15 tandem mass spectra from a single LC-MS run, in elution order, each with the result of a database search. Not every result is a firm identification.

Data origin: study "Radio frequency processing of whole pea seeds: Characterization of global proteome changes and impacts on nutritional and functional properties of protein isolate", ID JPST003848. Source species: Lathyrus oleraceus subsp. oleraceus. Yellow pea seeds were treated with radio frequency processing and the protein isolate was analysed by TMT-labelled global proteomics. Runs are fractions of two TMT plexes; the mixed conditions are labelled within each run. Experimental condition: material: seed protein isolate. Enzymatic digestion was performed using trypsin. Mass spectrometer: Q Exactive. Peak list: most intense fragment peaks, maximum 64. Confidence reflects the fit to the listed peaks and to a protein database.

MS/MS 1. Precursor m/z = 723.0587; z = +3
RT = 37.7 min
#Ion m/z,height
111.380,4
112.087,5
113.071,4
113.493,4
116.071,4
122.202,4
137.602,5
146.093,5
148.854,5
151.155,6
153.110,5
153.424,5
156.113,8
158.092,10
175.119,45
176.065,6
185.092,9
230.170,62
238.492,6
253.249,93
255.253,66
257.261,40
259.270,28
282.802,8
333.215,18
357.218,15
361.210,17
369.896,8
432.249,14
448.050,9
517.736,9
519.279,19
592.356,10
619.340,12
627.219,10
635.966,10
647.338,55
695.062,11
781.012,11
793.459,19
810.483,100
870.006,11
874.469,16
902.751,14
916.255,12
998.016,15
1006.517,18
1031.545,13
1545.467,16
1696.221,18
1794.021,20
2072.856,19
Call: (+229.16)-MASQPSANNARPPTVQIR 90%
Formula: C88[13C]4H156N29[15N]O28S | Matched intensity: 41% | Residues the ladder does not order: P5-R11, P13-I17
Interpreted peaks: 175.119 -> y1; 357.218 -> y6++; 810.483 -> y7; 361.210 -> b1; 432.249 -> b2; 519.279 -> b3; 647.338 -> b4; 158.092 -> y1-NH3; 793.459 -> y7-NH3; 333.215 -> a1; 619.340 -> a4; 112.087 -> imm R-NH3; 230.170 -> whole tag

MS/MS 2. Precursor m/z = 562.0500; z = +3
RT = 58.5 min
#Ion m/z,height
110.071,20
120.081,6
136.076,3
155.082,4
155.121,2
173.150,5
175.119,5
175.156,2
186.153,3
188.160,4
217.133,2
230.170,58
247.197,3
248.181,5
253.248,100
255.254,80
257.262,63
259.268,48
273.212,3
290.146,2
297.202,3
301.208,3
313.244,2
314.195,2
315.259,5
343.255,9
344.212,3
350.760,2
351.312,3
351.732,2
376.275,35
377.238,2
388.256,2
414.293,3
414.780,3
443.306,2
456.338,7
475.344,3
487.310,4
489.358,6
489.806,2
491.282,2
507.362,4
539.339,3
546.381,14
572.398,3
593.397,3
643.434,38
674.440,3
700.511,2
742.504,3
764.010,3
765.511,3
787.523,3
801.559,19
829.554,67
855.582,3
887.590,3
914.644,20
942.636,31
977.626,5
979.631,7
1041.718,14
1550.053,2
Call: (+229.16)-IK(+229.16)ELVPGIK(+229.16) 99%
Formula: C71[13C]12H145N14[15N]3O18 | Matched intensity: 42% | Residues the ladder does not order: none
Interpreted peaks: 376.275 -> y1; 489.358 -> y2; 546.381 -> y3; 643.434 -> y4; 742.504 -> y5; 855.582 -> y6; 343.255 -> b1; 700.511 -> b2; 350.760 -> b2++; 829.554 -> b3; 942.636 -> b4; 1041.718 -> b5; 315.259 -> a1; 801.559 -> a3; 914.644 -> a4; 230.170 -> whole tag

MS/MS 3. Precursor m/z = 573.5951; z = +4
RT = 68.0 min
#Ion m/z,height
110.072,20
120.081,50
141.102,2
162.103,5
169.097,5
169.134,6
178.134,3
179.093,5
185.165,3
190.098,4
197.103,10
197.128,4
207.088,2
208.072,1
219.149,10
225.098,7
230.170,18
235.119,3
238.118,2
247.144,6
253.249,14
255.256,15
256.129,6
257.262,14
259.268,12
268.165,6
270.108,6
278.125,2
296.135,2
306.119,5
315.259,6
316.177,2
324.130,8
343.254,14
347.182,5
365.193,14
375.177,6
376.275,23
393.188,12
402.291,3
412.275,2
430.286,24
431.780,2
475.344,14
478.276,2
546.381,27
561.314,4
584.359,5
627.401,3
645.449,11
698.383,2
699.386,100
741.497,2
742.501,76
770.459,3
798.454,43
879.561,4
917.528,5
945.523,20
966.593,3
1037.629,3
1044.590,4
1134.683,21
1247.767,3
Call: (+229.16)-LSPGDVFVIPASHPVAVK(+229.16) 99%
Formula: C102[13C]8H177N23[15N]2O27 | Matched intensity: 82% | Residues the ladder does not order: P3-G4
Interpreted peaks: 376.275 -> y1; 475.344 -> y2; 546.381 -> y3; 645.449 -> y4; 742.501 -> y5; 879.561 -> y6; 966.593 -> y7; 1037.629 -> y8; 1134.683 -> y9; 1247.767 -> y10; 343.254 -> b1; 430.286 -> b2; 584.359 -> b4; 699.386 -> b5; 798.454 -> b6; 945.523 -> b7; 1044.590 -> b8; 412.275 -> b2-H2O; 315.259 -> a1; 402.291 -> a2; 770.459 -> a6; 917.528 -> a7; 141.102 -> int(PA-CO); 169.097 -> int(PA); 169.134 -> int(PV-CO); 197.103 -> int(SH-CO); 197.128 -> int(PV); 207.088 -> int(SH-H2O); 219.149 -> int(VF-CO); 225.098 -> int(SH); 235.119 -> int(HP); 238.118 -> int(PAS-H2O); 247.144 -> int(VF); 256.129 -> int(PAS); 268.165 -> int(PVA); 270.108 -> int(PGD); 278.125 -> int(ASH-H2O); 296.135 -> int(ASH); 393.188 -> int(PASH); 110.072 -> imm H; 120.081 -> imm F; 230.170 -> whole tag

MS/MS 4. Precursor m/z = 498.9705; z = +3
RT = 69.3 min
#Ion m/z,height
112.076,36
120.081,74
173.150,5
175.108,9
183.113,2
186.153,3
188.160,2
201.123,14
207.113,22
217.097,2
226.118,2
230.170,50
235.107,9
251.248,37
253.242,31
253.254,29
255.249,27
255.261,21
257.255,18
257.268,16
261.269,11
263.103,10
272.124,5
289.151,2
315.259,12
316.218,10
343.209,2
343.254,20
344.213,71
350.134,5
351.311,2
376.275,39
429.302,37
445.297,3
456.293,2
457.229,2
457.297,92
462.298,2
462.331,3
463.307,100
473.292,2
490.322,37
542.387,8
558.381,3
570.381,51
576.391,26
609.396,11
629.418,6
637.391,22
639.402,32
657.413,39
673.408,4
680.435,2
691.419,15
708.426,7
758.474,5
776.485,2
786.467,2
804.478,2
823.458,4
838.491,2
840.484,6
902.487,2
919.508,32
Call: (+229.16)-NLLSFDLSK(+229.16) 99%
Formula: C63[13C]8H117N13[15N]2O19 | Matched intensity: 66% | Residues the ladder does not order: none
Interpreted peaks: 376.275 -> y1; 463.307 -> y2; 576.391 -> y3; 691.419 -> y4; 838.491 -> y5; 344.213 -> b1; 457.297 -> b2; 570.381 -> b3; 657.413 -> b4; 804.478 -> b5; 919.508 -> b6; 445.297 -> y2-H2O; 558.381 -> y3-H2O; 673.408 -> y4-H2O; 639.402 -> b4-H2O; 786.467 -> b5-H2O; 902.487 -> b6-NH3; 316.218 -> a1; 429.302 -> a2; 542.387 -> a3; 629.418 -> a4; 776.485 -> a5; 183.113 -> int(LS-H2O); 201.123 -> int(LS); 207.113 -> int(SF-CO); 217.097 -> int(SF-H2O); 235.107 -> int(SF); 263.103 -> int(FD); 350.134 -> int(SFD); 120.081 -> imm F; 230.170 -> whole tag

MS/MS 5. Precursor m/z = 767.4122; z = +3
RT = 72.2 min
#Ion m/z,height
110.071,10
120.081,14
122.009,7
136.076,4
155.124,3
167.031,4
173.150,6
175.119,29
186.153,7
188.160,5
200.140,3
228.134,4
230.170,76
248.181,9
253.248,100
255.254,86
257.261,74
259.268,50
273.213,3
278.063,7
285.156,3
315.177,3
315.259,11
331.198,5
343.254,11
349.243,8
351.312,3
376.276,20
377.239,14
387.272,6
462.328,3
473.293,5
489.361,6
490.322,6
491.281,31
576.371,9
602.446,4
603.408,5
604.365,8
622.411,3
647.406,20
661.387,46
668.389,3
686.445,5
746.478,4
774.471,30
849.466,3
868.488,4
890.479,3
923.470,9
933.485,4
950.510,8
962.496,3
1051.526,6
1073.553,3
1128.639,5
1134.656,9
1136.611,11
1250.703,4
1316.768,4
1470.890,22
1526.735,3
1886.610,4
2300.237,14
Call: [+229.1629]-FNIGLC[+45.9877]QLSVTSDK[+229.1629]DR 90%
Interpreted peaks: 175.119 -> y1; 647.406 -> y3; 849.466 -> y5; 950.510 -> y6; 1136.611 -> y8; 962.496 -> y15++; 377.239 -> b1; 491.281 -> b2; 604.365 -> b3; 661.387 -> b4; 774.471 -> b5; 923.470 -> b6; 1051.526 -> b7; 933.485 -> y6-NH3; 349.243 -> a1; 576.371 -> a3; 746.478 -> a5; 285.156 -> int(NIG); 120.081 -> imm F; 230.170 -> whole tag

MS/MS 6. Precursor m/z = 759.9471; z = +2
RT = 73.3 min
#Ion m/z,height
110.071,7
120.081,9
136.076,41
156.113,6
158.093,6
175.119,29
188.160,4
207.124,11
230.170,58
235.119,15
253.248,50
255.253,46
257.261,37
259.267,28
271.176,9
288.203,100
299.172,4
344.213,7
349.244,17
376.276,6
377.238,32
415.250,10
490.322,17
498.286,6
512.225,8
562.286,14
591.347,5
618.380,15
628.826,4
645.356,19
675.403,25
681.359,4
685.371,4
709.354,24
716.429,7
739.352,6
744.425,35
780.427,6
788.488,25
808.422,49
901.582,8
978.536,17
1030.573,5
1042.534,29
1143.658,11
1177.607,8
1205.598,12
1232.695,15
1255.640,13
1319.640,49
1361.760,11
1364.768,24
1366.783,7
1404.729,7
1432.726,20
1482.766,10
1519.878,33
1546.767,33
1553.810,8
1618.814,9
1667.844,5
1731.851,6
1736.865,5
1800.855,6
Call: (+229.16)-FLQGLLTNDIR 99%
Formula: C66[13C]4H116N17[15N]O19 | Matched intensity: 30% | Residues the ladder does not order: L6-D9
Interpreted peaks: 175.119 -> y1; 288.203 -> y2; 377.238 -> b1; 490.322 -> b2; 618.380 -> b3; 675.403 -> b4; 788.488 -> b5; 158.093 -> y1-NH3; 271.176 -> y2-NH3; 349.244 -> a1; 299.172 -> int(LQG); 120.081 -> imm F; 230.170 -> whole tag

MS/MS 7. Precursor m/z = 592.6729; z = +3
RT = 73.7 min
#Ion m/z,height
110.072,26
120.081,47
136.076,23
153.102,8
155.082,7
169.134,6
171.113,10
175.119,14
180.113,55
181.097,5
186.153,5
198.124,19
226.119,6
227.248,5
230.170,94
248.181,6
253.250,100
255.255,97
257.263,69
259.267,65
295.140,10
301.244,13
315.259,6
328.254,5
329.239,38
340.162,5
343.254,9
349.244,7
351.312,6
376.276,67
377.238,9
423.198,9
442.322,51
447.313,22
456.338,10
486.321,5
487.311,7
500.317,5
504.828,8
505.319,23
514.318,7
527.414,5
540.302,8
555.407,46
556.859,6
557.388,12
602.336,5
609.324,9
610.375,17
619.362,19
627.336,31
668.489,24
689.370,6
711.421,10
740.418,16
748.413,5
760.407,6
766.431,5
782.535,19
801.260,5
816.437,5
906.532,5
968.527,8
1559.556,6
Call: (+229.16)-FYSLLDPTYAK(+229.16) 99%
Formula: C80[13C]8H132N14[15N]2O22 | Matched intensity: 29% | Residues the ladder does not order: L5-D6
Interpreted peaks: 376.276 -> y1; 447.313 -> y2; 610.375 -> y3; 711.421 -> y4; 377.238 -> b1; 540.302 -> b2; 627.336 -> b3; 740.418 -> b4; 968.527 -> b6; 609.324 -> b3-H2O; 349.244 -> a1; 120.081 -> imm F; 136.076 -> imm Y; 230.170 -> whole tag

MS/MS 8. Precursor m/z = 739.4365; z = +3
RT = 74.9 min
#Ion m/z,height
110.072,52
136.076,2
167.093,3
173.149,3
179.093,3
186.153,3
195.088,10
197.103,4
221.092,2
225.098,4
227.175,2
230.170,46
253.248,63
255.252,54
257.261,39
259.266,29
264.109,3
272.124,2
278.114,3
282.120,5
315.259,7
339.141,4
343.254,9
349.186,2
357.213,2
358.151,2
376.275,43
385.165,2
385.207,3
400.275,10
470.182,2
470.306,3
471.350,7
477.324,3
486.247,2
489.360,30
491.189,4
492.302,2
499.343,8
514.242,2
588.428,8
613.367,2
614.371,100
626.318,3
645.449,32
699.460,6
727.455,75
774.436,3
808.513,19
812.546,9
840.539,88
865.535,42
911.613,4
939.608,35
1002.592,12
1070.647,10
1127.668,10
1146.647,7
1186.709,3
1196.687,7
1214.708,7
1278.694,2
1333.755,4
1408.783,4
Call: (+229.16)-LGVDILVMGSHGYGVIK(+229.16) 99%
Formula: C96[13C]8H172N22[15N]2O26S | Matched intensity: 76% | Residues the ladder does not order: none
Interpreted peaks: 376.275 -> y1; 489.360 -> y2; 588.428 -> y3; 645.449 -> y4; 808.513 -> y5; 865.535 -> y6; 1002.592 -> y7; 1146.647 -> y9; 343.254 -> b1; 400.275 -> b2; 499.343 -> b3; 614.371 -> b4; 727.455 -> b5; 840.539 -> b6; 939.608 -> b7; 1070.647 -> b8; 1127.668 -> b9; 1214.708 -> b10; 1408.783 -> b12; 1196.687 -> b10-H2O; 1333.755 -> b11-H2O; 315.259 -> a1; 471.350 -> a3; 699.460 -> a5; 812.546 -> a6; 911.613 -> a7; 1186.709 -> a10; 167.093 -> int(HG-CO); 195.088 -> int(HG); 197.103 -> int(SH-CO); 221.092 -> int(GY); 225.098 -> int(SH); 227.175 -> int(IL); 264.109 -> int(GSH-H2O); 272.124 -> int(GVD); 278.114 -> int(GYG); 282.120 -> int(GSH); 339.141 -> int(GSHG); 358.151 -> int(HGY); 385.207 -> int(GVDI); 110.072 -> imm H; 136.076 -> imm Y; 230.170 -> whole tag

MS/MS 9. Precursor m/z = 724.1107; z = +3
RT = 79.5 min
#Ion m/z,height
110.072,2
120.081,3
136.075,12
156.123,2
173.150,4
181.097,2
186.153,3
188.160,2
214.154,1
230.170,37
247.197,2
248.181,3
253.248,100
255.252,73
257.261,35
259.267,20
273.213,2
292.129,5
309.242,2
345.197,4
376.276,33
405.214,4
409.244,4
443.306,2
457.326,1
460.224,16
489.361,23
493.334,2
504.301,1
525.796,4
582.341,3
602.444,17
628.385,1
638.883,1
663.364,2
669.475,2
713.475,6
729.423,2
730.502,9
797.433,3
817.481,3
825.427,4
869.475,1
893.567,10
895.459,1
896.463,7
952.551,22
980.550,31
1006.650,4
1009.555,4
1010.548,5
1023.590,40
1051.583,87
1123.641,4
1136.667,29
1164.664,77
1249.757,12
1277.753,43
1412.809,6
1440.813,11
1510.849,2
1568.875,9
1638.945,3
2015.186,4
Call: (+229.16)-DDK(+229.16)YALLYQLLK(+229.16) 99%
Formula: C94[13C]12H171N18[15N]3O26 | Matched intensity: 63% | Residues the ladder does not order: none
Interpreted peaks: 376.276 -> y1; 489.361 -> y2; 602.444 -> y3; 730.502 -> y4; 893.567 -> y5; 1006.650 -> y6; 345.197 -> b1; 460.224 -> b2; 817.481 -> b3; 409.244 -> b3++; 980.550 -> b4; 1051.583 -> b5; 1164.664 -> b6; 1277.753 -> b7; 1440.813 -> b8; 1568.875 -> b9; 713.475 -> y4-NH3; 952.551 -> a4; 1023.590 -> a5; 1136.667 -> a6; 1249.757 -> a7; 292.129 -> int(YQ); 405.214 -> int(LYQ); 136.075 -> imm Y; 230.170 -> whole tag

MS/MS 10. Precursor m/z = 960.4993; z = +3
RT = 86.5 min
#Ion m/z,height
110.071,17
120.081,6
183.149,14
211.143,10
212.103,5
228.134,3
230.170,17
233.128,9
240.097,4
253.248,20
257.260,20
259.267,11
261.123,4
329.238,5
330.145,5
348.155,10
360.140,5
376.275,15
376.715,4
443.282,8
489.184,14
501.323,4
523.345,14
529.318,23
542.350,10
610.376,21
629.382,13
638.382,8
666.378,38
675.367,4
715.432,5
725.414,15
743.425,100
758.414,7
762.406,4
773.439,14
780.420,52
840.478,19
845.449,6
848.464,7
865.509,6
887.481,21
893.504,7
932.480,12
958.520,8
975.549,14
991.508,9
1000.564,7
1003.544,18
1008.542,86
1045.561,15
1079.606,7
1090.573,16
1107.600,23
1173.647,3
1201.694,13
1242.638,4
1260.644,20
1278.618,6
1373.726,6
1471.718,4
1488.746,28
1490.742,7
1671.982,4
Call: [+229.1629]-VNVSNPYSTSIPIC[+45.9877]EINYSFK[+229.1629] 90%
Interpreted peaks: 376.275 -> y1; 523.345 -> y2; 610.376 -> y3; 773.439 -> y4; 887.481 -> y5; 1000.564 -> y6; 1278.618 -> y8; 1488.746 -> y10; 329.238 -> b1; 443.282 -> b2; 542.350 -> b3; 629.382 -> b4; 743.425 -> b5; 840.478 -> b6; 1003.544 -> b7; 1090.573 -> b8; 1471.718 -> y10-NH3; 725.414 -> b5-H2O; 1260.644 -> b10-H2O; 1373.726 -> b11-H2O; 715.432 -> a5; 975.549 -> a7; 183.149 -> int(IP-CO); 211.143 -> int(IP); 212.103 -> int(NP); 228.134 -> int(IN); 233.128 -> int(PY-CO); 261.123 -> int(PY); 330.145 -> int(PYS-H2O); 348.155 -> int(PYS); 360.140 -> int(PIC[+45.9877]); 489.184 -> int(PIC[+45.9877]E); 120.081 -> imm F; 230.170 -> whole tag

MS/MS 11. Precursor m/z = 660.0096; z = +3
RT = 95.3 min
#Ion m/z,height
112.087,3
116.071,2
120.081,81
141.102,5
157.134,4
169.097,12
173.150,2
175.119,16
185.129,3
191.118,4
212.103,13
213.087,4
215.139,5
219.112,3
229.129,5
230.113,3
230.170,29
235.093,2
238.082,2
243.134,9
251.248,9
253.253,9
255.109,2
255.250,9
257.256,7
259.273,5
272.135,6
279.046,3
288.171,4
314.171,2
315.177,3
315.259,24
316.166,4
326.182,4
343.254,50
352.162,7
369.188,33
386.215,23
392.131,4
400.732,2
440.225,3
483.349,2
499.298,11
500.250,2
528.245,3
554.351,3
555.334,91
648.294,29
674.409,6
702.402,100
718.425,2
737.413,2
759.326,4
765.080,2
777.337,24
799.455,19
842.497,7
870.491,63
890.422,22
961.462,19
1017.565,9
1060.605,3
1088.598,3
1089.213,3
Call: [+229.1629]-LPDFPAFALEC[+45.9877]LPNR 90%
Interpreted peaks: 175.119 -> y1; 386.215 -> y3; 499.298 -> y4; 648.294 -> y5; 777.337 -> y6; 890.422 -> y7; 961.462 -> y8; 343.254 -> b1; 555.334 -> b3; 702.402 -> b4; 799.455 -> b5; 870.491 -> b6; 1017.565 -> b7; 1088.598 -> b8; 272.135 -> y2-NH3; 369.188 -> y3-NH3; 759.326 -> y6-H2O; 315.259 -> a1; 674.409 -> a4; 842.497 -> a6; 1060.605 -> a8; 141.102 -> int(PA-CO); 157.134 -> int(AL-CO); 169.097 -> int(PA); 185.129 -> int(AL); 191.118 -> int(AF-CO); 212.103 -> int(PN); 213.087 -> int(PD); 215.139 -> int(LE-CO); 219.112 -> int(AF); 243.134 -> int(LE); 279.046 -> int(EC[+45.9877]); 314.171 -> int(ALE); 316.166 -> int(FPA); 392.131 -> int(LEC[+45.9877]); 528.245 -> int(PDFPA); 112.087 -> imm R-NH3; 120.081 -> imm F; 230.170 -> whole tag

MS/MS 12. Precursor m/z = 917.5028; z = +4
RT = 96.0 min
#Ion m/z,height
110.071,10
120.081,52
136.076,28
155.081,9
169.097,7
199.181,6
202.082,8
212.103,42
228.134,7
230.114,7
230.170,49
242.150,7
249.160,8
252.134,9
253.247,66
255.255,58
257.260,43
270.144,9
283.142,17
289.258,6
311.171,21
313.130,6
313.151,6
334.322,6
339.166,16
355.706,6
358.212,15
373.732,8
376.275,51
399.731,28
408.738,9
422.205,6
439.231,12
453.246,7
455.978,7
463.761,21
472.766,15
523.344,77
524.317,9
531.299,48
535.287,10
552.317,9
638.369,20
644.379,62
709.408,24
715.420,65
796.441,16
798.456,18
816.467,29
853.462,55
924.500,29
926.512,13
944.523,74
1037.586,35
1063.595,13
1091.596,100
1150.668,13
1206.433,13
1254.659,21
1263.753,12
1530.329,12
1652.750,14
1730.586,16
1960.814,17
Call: (+229.16)-TAELATQFYINPATSQPNVAGLILAGSADFK(+229.16) 99%
Formula: C161[13C]8H266N38[15N]2O50 | Matched intensity: 70% | Residues the ladder does not order: T1-E3, I10-G21
Interpreted peaks: 376.275 -> y1; 523.344 -> y2; 638.369 -> y3; 709.408 -> y4; 796.441 -> y5; 853.462 -> y6; 924.500 -> y7; 1037.586 -> y8; 1150.668 -> y9; 1263.753 -> y10; 531.299 -> b3; 644.379 -> b4; 715.420 -> b5; 816.467 -> b6; 944.523 -> b7; 1091.596 -> b8; 1254.659 -> b9; 798.456 -> b6-H2O; 926.512 -> b7-H2O; 1063.595 -> a8; 169.097 -> int(PA); 212.103 -> int(NP); 228.134 -> int(IN); 230.114 -> int(TQ); 242.150 -> int(AGL); 252.134 -> int(PAT-H2O); 270.144 -> int(PAT); 283.142 -> int(NPA); 311.171 -> int(PNV); 313.151 -> int(SQP); 439.231 -> int(QPNV); 552.317 -> int(PNVAGL); 120.081 -> imm F; 136.076 -> imm Y; 230.170 -> whole tag

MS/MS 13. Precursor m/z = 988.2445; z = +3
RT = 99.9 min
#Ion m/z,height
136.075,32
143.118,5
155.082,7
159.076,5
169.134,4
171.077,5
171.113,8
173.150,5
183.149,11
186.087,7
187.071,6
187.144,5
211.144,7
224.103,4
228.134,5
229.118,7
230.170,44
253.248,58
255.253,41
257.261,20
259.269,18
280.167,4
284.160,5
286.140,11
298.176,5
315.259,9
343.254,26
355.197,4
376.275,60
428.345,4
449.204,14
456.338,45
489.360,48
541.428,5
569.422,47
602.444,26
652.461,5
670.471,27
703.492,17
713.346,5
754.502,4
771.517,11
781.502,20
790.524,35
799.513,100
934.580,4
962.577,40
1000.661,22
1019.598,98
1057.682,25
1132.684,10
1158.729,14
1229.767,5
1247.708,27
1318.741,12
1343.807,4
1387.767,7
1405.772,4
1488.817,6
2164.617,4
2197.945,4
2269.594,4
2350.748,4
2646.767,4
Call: (+229.16)-LLITEYGLDASTLNATGPLSTLLK(+229.16) 99%
Formula: C129[13C]8H230N28[15N]2O41 | Matched intensity: 83% | Residues the ladder does not order: T12-L13, P18-L19
Interpreted peaks: 376.275 -> y1; 489.360 -> y2; 602.444 -> y3; 703.492 -> y4; 790.524 -> y5; 1000.661 -> y7; 1057.682 -> y8; 1158.729 -> y9; 1229.767 -> y10; 1343.807 -> y11; 343.254 -> b1; 456.338 -> b2; 569.422 -> b3; 670.471 -> b4; 799.513 -> b5; 962.577 -> b6; 1019.598 -> b7; 1132.684 -> b8; 1247.708 -> b9; 1318.741 -> b10; 1405.772 -> b11; 652.461 -> b4-H2O; 781.502 -> b5-H2O; 1387.767 -> b11-H2O; 1488.817 -> b12-H2O; 315.259 -> a1; 428.345 -> a2; 541.428 -> a3; 771.517 -> a5; 934.580 -> a6; 143.118 -> int(GL-CO); 155.082 -> int(GP); 159.076 -> int(AS); 171.113 -> int(GL); 183.149 -> int(PL-CO); 186.087 -> int(NA); 187.071 -> int(DA); 211.144 -> int(PL); 228.134 -> int(LN); 229.118 -> int(LD); 280.167 -> int(PLS-H2O); 286.140 -> int(GLD); 298.176 -> int(PLS); 355.197 -> int(GPLS); 449.204 -> int(YGLD); 136.075 -> imm Y; 230.170 -> whole tag

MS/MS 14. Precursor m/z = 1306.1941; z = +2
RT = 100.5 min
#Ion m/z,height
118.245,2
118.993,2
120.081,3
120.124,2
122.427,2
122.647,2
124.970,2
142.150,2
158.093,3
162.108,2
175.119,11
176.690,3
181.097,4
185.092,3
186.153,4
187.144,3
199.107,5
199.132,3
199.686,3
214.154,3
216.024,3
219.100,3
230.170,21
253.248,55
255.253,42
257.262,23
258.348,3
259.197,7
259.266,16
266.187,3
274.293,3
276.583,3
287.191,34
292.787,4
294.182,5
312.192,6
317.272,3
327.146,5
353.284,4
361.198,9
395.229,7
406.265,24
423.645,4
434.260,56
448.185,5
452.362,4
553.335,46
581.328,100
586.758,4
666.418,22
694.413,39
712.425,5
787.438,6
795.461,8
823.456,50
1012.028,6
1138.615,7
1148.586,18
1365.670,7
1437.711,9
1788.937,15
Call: (+229.16)-GFFIEPTIITDVTTNMQIWR 90%
Formula: C118[13C]4H188N27[15N]O33S | Matched intensity: 65% | Residues the ladder does not order: P6-D11, V12-I18
Interpreted peaks: 175.119 -> y1; 361.198 -> y2; 1148.586 -> y9; 1788.937 -> y15; 287.191 -> b1; 434.260 -> b2; 581.328 -> b3; 694.413 -> b4; 823.456 -> b5; 158.093 -> y1-NH3; 259.197 -> a1; 406.265 -> a2; 553.335 -> a3; 666.418 -> a4; 795.461 -> a5; 181.097 -> int(PT-H2O); 199.107 -> int(PT); 294.182 -> int(PTI-H2O); 312.192 -> int(PTI); 448.185 -> int(TTNM); 120.081 -> imm F; 230.170 -> whole tag

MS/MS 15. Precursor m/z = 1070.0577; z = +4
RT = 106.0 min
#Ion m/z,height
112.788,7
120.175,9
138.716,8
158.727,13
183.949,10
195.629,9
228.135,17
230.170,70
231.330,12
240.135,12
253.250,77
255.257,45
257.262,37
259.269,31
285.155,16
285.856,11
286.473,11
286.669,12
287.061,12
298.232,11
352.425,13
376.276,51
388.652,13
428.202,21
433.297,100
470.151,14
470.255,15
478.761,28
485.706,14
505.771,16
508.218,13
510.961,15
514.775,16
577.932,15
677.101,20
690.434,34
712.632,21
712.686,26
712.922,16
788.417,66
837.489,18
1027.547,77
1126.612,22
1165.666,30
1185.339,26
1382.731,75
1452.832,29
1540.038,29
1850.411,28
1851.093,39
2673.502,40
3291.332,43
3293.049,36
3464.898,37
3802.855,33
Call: (+229.16)-VM(+15.99)PNTPAAVGQAASVMSLGGAATEEDANLISQLFGSIGK(+229.16) 60%; or something unlisted 40%
Interpreted peaks: 376.276 -> y1; 433.297 -> y2; 690.434 -> y5; 788.417 -> b5; 1027.547 -> b8; 1126.612 -> b9; 1382.731 -> b12; 228.135 -> int(AVG); 240.135 -> int(PAA); 285.155 -> int(VGQ); 230.170 -> whole tag